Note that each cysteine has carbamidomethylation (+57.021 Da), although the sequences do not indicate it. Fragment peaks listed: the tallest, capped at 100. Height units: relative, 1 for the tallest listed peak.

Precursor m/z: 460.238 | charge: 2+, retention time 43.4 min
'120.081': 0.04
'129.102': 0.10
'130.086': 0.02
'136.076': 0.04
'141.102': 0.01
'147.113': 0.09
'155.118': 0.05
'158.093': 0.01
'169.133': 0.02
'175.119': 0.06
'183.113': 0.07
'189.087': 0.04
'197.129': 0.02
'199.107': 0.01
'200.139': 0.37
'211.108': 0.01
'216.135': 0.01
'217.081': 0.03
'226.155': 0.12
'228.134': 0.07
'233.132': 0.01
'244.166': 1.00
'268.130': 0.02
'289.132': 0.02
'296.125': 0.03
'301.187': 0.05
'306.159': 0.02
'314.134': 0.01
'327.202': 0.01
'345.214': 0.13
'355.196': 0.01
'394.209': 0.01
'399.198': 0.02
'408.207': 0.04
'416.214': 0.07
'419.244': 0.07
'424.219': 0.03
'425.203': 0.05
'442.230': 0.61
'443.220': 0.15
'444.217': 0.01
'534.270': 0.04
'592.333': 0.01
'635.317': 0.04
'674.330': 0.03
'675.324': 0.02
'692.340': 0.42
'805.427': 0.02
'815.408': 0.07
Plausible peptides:
* NLGTDLMR (firm)
Modified residues: none
Molecular formula: C37H66N12O13S
Theoretical neutral mass: 918.4593 Da
Bond coverage: 7 of 7
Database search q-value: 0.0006
Source protein: Integrin beta (LOC127368572, A0A8P4KS23)
Position in protein: 179-186
Stretches of unproven order: none
Peak annotations: 175.119 y1, 306.159 y2, 419.244 y3, 534.270 y4, 635.317 y5, 692.340 y6, 805.427 y7, 228.134 b2, 158.093 y1-NH3, 289.132 y2-NH3, 674.330 y6-H2O, 394.209 y7-H2O(2+), 211.108 b2-NH3, 268.130 b3-NH3, 200.139 a2

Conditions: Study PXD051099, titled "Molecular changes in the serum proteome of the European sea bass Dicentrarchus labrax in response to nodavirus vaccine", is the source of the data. Species sampled: Dicentrarchus labrax. Serum proteins run briefly into SDS-PAGE, excised as a single band, trypsin digested; peptides separated by reverse-phase nanoLC (Vanquish Neo) and analysed label-free on an Orbitrap Exploris 480. Digest: trypsin. Measured on Orbitrap Exploris 480.